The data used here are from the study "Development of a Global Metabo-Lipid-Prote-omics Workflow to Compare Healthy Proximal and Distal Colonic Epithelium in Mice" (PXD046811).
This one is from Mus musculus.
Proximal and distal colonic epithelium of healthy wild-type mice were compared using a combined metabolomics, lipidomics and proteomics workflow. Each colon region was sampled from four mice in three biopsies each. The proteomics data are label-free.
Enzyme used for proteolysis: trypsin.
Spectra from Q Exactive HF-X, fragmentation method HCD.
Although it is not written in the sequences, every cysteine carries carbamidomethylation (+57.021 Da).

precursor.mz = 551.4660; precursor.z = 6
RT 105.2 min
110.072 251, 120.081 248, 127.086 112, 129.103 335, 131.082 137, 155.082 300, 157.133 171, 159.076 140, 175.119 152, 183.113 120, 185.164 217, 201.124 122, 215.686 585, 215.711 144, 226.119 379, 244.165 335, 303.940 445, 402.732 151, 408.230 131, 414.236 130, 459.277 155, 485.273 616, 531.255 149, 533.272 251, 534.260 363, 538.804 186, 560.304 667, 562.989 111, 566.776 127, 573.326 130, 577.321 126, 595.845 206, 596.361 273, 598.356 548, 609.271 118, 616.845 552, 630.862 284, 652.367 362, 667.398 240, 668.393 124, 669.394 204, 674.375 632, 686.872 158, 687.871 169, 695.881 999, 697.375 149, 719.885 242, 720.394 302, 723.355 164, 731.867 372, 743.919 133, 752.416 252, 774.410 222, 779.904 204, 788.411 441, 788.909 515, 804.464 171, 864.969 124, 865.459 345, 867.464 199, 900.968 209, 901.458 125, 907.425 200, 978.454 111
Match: KVADALANAAGHLDDLPGALSALSDLHAHK[+43.0058]LR
Assignment confidence: high, 90%
Competing matches: n/a
PTMs: carbamylation on K30 | Error: +1.2 ppm | Intensity explained: 58% | Cleavages seen: 17 of 31 | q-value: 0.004 | Residues the ladder does not order: K1-D4, N8-H12, P17-G18, A22-D25, H29-L31
Ions assigned:
y12(2+) 695.88
b12(2+) 560.30
b5 485.27
b13(2+) 616.85
b6 598.36
b16(2+) isotope 788.91
b16(2+) 788.41
internal PGA 226.12
b15(2+) 731.87
y11(2+) 652.37
b18(2+) 865.46
internal PG 155.08
y4 596.36
y13(2+) 752.42
immonium H 110.07
y5 667.40
b19(2+) 900.97
b7 669.39
b16-17(2+) 779.90
y6 804.46
b15-17(2+) 723.36
y12-18(2+) 686.87
y7(2+) 459.28
y1 175.12
y6(2+) 402.73
internal SA 159.08
internal SA-28 131.08
y13-17(2+) 743.92
b4 414.24
y16(2+) 864.97
internal LS 201.12
internal LS-18 183.11
internal PG-28 127.09